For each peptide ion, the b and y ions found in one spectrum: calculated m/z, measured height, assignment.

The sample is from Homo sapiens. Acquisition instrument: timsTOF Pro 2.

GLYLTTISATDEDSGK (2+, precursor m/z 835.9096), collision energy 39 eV
<peaks>
1224.559  100 "y12+",
909.380  91 "y9+",
548.308  84 "b5+",
822.348  82 "y8+",
334.176  58 "b3+",
751.310  56 "y7+",
649.356  55 "b6+",
762.440  42 "b7+",
447.260  36 "b4+",
1022.464  34 "y10+",
1123.511  27 "y11+",
1337.643  12 "y13+"
</peaks>

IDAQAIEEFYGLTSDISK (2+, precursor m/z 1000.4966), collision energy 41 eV
<peaks>
234.145  100 "y2+",
1259.615  64 "y11+",
499.251  58 "b5+",
347.229  50 "y3+",
612.335  50 "b6+",
428.214  48 "b4+",
1130.573  45 "y10+",
741.378  44 "b7+",
650.336  43 "y6+",
820.441  39 "y8+",
300.155  36 "b3+",
549.288  36 "y5+",
1180.552  27 "b10+",
870.420  23 "b8+",
1388.658  22 "y12+",
1572.779  20 "y14+",
763.420  18 "y7+",
983.504  15 "y9+",
1017.489  15 "b9+",
1237.573  14 "b11+",
462.256  7 "y4+"
</peaks>

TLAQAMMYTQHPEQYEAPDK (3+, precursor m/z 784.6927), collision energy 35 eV
<peaks>
868.883  100 "y14++",
934.403  81 "y15++",
215.139  78 "b2+",
721.831  66 "y12++",
1069.469  62 "y18++",
969.922  58 "y16++",
538.748  58 "y9++",
559.272  56 "y5+",
430.230  52 "y4+",
607.278  49 "y10++",
1033.951  49 "y17++",
485.272  46 "b5+",
286.176  45 "b3+",
359.193  43 "y3+",
803.363  41 "y13++",
910.416  41 "b8+",
722.336  39 "y6+",
414.235  36 "b4+",
1213.548  36 "y10+",
1076.490  35 "y9+",
1442.655  35 "y12+",
961.924  34 "b16++",
850.394  16 "y7+",
1341.607  9 "y11+"
</peaks>